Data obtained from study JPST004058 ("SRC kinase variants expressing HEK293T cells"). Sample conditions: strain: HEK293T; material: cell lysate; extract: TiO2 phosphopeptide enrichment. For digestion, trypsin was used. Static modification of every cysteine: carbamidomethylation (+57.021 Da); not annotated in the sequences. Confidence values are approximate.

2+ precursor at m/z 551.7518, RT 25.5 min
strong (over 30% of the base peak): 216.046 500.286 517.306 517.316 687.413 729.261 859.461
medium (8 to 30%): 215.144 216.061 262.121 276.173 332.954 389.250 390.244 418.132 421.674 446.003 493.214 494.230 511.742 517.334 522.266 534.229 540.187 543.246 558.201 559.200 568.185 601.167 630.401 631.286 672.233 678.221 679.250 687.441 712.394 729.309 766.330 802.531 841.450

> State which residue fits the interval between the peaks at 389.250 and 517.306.
Between the peaks lies a gap of 128.056, matching glutamine (Q), for which the residue mass is 128.059.

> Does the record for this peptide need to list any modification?
Yes. The peptide carries the following: phosphorylation on Y1.

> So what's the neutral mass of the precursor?
M = (m/z − 1.00728) × 2 = 1101.489 Da.

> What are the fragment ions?
y_3 +LTR = 389.250, y_4 +Q = 517.306, y_6 +GI = 687.413, y_8 +GD = 859.461, y_4-NH3 = 500.286, y_8-H2O = 841.450, b_5-H2O = 568.185

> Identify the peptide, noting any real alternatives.
Y[Phospho]GDGIQLTR, probability 0.99

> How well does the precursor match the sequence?
The theoretical value, m/z 551.7501, yields a relative error of +3.1 ppm.

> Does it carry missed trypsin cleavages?
Count: 0.

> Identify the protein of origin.
Desmoplakin (DSP, P15924), residues 95 to 103.

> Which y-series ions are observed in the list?
y3, y4, y6 and y8.